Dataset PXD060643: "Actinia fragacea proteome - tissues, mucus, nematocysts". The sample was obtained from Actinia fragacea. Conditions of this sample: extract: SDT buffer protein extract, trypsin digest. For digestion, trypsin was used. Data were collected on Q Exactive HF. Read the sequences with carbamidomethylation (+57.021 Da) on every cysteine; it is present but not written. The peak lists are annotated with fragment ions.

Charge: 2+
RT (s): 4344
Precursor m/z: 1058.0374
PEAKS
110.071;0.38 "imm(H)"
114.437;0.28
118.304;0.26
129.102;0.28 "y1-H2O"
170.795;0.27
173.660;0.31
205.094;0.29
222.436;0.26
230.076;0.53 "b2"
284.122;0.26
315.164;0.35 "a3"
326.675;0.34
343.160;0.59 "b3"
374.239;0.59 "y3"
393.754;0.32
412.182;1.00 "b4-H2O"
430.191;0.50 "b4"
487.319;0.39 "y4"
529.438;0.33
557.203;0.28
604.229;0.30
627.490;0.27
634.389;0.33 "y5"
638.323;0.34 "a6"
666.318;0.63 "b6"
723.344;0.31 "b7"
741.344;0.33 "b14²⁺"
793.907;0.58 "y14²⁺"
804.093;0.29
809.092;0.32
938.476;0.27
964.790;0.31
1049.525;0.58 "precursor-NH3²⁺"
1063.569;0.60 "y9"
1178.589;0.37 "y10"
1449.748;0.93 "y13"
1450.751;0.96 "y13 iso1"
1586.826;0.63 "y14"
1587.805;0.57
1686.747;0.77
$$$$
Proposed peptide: NDLSVHGTLDSVDQFLNLK (near certain)
Precursor mass error: -2.0 ppm
Explained intensity: 64%
Cleavages seen: 11 of 18
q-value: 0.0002
Measured neutral mass: 2114.060 Da